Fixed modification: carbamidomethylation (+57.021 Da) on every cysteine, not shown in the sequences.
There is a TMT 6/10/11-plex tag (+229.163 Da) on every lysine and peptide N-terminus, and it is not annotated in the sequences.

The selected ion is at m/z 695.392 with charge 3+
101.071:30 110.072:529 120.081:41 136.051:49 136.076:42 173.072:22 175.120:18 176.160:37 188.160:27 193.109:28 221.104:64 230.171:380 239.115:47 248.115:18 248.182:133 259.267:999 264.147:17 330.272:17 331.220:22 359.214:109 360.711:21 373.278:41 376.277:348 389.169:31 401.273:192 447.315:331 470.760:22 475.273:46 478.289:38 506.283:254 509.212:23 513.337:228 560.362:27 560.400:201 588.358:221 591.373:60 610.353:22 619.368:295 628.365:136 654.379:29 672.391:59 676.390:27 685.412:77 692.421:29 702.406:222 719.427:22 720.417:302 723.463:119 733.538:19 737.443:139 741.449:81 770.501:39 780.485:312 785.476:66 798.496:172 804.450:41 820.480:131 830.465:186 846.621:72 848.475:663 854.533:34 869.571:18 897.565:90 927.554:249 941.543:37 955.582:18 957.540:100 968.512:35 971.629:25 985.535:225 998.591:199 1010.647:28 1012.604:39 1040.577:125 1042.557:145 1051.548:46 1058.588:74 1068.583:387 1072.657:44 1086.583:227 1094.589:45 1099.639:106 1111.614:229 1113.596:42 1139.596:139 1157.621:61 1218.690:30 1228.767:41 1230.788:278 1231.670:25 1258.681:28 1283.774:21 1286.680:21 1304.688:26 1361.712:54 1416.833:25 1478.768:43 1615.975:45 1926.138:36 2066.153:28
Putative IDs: {"EFITQHTAFGYLAK": "confident, 99%"}
Modifications: only the fixed ones
Calculated mass: 2083.1508 Da
Share of listed intensity explained: 54%
Source protein: High-affinity zinc uptake system protein ZnuA (znuA, O34966)
Location: 207-220
Precursor neutral mass: 2083.154 Da
Order taken from the database: none
Fragment annotation: 848.475: b5 | 110.072: imm H | 230.171: tag ion | 376.277: y1 | 447.315: y2 | 780.485: y5 | 720.417: b4 | 619.368: b3 | 506.283: b2 | 927.554: y6 | 1086.583: b7 | 985.535: b6 | 702.406: b4-H2O | 560.400: y3 | 998.591: y7 | 830.465: b5-H2O | 820.480: a5 | 723.463: y4 | 359.214: b1 | 1099.639: y8 | 957.540: a6 | 1058.588: a7 | 221.104: HT-H2O internal | 1157.621: b8 | 591.373: a3 | 1361.712: b10 | 239.115: HT internal | 136.076: imm Y | 120.081: imm F | 478.289: a2 | 968.512: b6-NH3 | 101.071: imm Q | 1218.690: y9-H2O | 692.421: a4 | 1304.688: b9 | 331.220: a1 | 1286.680: b9-H2O

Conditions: Sample from Bacillus subtilis PY79. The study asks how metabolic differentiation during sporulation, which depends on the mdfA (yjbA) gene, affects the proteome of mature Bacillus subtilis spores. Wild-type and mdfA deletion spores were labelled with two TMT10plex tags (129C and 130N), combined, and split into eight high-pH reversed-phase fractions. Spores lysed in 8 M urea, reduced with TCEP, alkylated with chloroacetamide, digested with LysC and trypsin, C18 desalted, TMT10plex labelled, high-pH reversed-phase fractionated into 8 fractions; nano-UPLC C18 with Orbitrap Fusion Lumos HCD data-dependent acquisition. The sample: strain: PY79; material: mature spores; extract: high pH reversed-phase peptide fraction; fraction: 7. Proteins were digested with trypsin.